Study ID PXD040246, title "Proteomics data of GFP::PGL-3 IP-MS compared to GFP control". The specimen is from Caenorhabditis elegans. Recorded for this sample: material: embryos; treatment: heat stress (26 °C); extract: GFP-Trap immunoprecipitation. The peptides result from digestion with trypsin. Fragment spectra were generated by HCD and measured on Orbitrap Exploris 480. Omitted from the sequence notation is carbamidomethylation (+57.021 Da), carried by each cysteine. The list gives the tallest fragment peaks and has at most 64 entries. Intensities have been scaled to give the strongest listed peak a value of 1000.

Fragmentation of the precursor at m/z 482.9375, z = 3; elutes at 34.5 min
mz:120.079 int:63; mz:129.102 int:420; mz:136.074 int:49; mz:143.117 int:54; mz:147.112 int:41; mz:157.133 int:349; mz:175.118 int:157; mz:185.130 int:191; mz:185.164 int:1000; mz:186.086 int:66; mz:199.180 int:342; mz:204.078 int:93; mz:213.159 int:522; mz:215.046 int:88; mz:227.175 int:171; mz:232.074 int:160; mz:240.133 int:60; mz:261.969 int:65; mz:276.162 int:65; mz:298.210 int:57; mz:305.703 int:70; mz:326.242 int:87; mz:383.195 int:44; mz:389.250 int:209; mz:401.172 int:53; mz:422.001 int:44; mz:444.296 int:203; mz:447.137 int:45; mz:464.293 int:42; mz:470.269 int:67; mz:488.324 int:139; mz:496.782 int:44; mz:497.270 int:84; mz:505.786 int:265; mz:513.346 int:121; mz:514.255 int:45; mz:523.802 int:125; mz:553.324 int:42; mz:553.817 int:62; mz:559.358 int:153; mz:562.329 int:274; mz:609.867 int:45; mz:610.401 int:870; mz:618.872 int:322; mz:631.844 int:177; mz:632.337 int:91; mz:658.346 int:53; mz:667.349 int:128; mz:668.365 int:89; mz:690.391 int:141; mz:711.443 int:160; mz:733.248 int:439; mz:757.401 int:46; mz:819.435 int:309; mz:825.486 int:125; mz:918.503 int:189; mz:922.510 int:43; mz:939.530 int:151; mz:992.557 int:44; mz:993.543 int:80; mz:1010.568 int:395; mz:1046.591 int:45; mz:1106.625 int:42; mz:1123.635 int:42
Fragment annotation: {"175.12": "y1", "276.16": "y2", "389.25": "y3", "488.32": "y4", "559.36": "y5", "690.39": "y6", "819.44": "y7", "918.50": "y8", "1046.59": "y9", "523.80": "y9 2+", "631.84": "y11 2+", "667.35": "y12 2+", "185.13": "b2", "757.40": "b7", "658.35": "y12-H2O 2+", "383.20": "b4-H2O", "157.13": "a2"}
Leading candidate: LASEKVEMAVLTR (confident, 99%)
Mods: none
Chemical formula: C62H111N17O20S
Error: -0.4 ppm
From protein: Proteasome subunit alpha type-4 (pas-3, Q9N599)
Precursor neutral mass: 1445.791 Da